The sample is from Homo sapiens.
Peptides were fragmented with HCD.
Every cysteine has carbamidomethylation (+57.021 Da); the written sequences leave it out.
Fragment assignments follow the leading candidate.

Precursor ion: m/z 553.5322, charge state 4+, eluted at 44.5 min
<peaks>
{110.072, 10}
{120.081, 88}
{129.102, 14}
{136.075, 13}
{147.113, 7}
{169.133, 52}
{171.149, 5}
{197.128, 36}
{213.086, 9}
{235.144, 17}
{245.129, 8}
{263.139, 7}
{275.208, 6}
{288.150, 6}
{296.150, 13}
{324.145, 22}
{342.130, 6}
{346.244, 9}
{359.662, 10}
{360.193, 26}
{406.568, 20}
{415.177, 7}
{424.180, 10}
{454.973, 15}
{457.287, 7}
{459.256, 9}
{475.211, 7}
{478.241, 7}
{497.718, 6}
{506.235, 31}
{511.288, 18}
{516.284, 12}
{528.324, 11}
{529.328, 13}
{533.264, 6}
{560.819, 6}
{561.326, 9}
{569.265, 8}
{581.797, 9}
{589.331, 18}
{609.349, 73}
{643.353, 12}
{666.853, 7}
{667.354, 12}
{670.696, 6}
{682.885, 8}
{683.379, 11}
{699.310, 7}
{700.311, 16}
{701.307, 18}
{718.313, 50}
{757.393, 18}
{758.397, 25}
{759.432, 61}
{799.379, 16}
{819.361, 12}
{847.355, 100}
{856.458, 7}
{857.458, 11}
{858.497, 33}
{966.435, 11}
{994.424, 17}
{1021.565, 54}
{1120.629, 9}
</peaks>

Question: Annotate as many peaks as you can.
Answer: 120.081 immonium F, 129.102 y1-H2O, 136.075 immonium Y, 147.113 y1, 169.133 internal PV-CO, 197.128 internal PV, 213.086 internal PD, 235.144 internal VY-CO, 245.129 internal FP, 263.139 internal VY, 275.208 y2, 342.130 internal PDE, 346.244 y3, 359.662 b6²⁺, 360.193 internal PVY, 406.568 y11³⁺, 415.177 b7-H2O²⁺, 424.180 b7²⁺, 459.256 internal PVYV, 478.241 a4, 497.718 b8²⁺, 506.235 b4, 511.288 y9²⁺, 516.284 internal PVYVG, 560.819 y10²⁺, 589.331 y5, 609.349 y11²⁺, 682.885 y12²⁺, 700.311 b6-H2O, 718.313 b6, 759.432 y7, 819.361 a7, 847.355 b7, 858.497 y8, 966.435 a8, 994.424 b8, 1021.565 y9, 1120.629 y10

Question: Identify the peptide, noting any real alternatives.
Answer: FRDSPDEFPVYVGINEAKK (99%)

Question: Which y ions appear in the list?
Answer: y1, y2, y3, y5, y7, y8, y9, y10, y11 and y12.

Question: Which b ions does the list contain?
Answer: b4, b6, b7 and b8.